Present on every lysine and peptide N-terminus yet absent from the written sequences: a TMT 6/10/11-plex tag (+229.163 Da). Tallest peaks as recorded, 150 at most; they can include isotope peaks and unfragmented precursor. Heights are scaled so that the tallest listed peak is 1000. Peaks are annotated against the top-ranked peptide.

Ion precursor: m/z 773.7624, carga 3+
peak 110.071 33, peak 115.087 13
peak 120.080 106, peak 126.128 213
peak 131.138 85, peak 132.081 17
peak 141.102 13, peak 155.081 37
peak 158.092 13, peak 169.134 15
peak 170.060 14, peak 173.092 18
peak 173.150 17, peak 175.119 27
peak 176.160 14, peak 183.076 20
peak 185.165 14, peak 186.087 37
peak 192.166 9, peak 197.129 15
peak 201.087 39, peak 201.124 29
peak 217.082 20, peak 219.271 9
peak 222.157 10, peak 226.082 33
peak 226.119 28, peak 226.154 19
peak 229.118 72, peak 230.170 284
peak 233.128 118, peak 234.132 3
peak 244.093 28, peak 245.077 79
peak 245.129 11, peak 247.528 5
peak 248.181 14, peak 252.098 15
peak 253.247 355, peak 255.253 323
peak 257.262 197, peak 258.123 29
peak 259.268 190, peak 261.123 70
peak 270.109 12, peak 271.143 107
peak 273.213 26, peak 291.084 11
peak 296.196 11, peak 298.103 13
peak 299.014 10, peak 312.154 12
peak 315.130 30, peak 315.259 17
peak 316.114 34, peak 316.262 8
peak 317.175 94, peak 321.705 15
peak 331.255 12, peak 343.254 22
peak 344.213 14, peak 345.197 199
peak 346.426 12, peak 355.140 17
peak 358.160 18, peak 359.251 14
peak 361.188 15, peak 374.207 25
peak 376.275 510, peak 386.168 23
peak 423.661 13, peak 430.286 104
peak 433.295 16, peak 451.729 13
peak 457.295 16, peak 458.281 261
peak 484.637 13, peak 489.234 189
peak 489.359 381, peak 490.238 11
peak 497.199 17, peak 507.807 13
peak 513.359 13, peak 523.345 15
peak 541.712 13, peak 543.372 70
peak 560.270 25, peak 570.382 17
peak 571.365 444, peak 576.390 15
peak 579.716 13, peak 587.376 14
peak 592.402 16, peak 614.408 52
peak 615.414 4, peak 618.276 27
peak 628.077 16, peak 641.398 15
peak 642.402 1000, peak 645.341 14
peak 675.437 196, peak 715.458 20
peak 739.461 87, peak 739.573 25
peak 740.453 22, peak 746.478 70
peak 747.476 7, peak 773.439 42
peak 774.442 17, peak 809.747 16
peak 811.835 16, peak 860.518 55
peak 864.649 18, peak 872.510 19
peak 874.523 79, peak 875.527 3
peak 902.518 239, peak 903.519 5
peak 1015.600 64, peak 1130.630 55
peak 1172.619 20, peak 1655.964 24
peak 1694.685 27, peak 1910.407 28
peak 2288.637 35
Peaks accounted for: 642.402 -> b4, 376.275 -> y1, 571.365 -> b3, 489.359 -> y2, 230.170 -> cleaved tag, 458.281 -> b2, 902.518 -> b6, 126.128 -> tag reporter, 345.197 -> b1, 675.437 -> y3, 489.234 -> internal PYLD, 233.128 -> internal PY-28, 430.286 -> a2, 739.461 -> b5, 131.138 -> tag reporter, 874.523 -> a6, 245.077 -> internal DE, 229.118 -> internal LD, 543.372 -> a3, 746.478 -> y4, 261.123 -> internal PY, 1015.600 -> b7, 860.518 -> y5, 1130.630 -> b8, 614.408 -> a4, 201.087 -> internal EA, 186.087 -> internal NA, 316.114 -> internal DEA, 226.082 -> internal EN-18, 315.130 -> internal AEN, 201.124 -> internal LD-28, 258.123 -> internal AW, 244.093 -> internal EN, 618.276 -> internal PYLDE, 374.207 -> internal PYL, 386.168 -> internal AENA, 217.082 -> internal DE-28, 1172.619 -> y8-17, 183.076 -> internal EA-18, 173.092 -> internal EA-28, 358.160 -> internal LDE, 359.251 -> y1-17, 158.092 -> internal NA-28, 298.103 -> internal DEA-18, 490.238 -> internal PYLD isotope, 747.476 -> y4 isotope, 903.519 -> b6 isotope, 615.414 -> a4 isotope, 875.527 -> a6 isotope, 234.132 -> internal PY-28 isotope
ID: DILAPYLDEAENAWLK
P(correct): 99%
Modified residues: only the fixed ones
Elemental formula: C102[13C]8H169N21[15N]2O31
Theoretical neutral mass: 2318.2564 Da
Mass error: +3.9 ppm
Bonds covered: 13 of 15
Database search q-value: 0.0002
Observed mass: 2318.265 Da
Residues the ladder does not order: E9-E11

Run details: Organism of origin: Lathyrus oleraceus subsp. oleraceus. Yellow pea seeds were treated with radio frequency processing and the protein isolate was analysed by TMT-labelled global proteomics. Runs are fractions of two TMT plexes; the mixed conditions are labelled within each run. Conditions of this sample: material: seed protein isolate. Protease: trypsin. Spectrometer: Q Exactive.